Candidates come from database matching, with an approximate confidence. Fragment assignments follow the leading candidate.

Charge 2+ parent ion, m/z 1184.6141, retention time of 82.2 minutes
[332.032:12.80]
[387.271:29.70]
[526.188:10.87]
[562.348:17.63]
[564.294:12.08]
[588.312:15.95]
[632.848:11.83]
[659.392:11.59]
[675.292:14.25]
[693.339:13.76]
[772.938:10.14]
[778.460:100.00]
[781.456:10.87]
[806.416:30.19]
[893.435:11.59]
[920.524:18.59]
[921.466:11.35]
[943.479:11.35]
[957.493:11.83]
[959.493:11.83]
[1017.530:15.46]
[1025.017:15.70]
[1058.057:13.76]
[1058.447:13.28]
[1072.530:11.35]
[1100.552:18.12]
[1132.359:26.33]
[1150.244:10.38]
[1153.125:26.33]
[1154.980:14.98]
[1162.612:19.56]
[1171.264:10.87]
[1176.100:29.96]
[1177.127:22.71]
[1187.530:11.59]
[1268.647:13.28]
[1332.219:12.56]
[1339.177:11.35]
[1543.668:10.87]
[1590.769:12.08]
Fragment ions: y3+ +IVR 387.271; y6+ +PFF 778.460; b6+ 693.339; b7+ +L 806.416; b9+ +FF 1100.552; b15+ 1590.769; precursor-NH3++ 1176.100
Candidate: LLAM[Oxidation]M[Oxidation]TLFFGSGFAAPFFIVR (90%)
Mods: oxidation on M4 and oxidation on M5
Formula: C115H170N24O26S2
Mass error: -1.0 ppm
Explained intensity: 33%
Bonds covered: 5 of 20
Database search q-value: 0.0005
Residues whose order the peaks leave open: L1-T6, G10-A15, P16-F18, I19-R21

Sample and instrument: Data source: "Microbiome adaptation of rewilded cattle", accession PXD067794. Organism(s): Bos taurus. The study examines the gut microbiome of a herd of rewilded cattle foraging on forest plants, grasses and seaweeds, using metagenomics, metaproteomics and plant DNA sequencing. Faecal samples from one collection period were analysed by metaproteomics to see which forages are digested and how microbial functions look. Conditions of this sample: material: feces; setting: rewilded free-ranging herd, forest and coastal foraging; extract: microbial cell protein, in-gel tryptic digest. Protease used: trypsin. MS instrument: timsTOF Pro.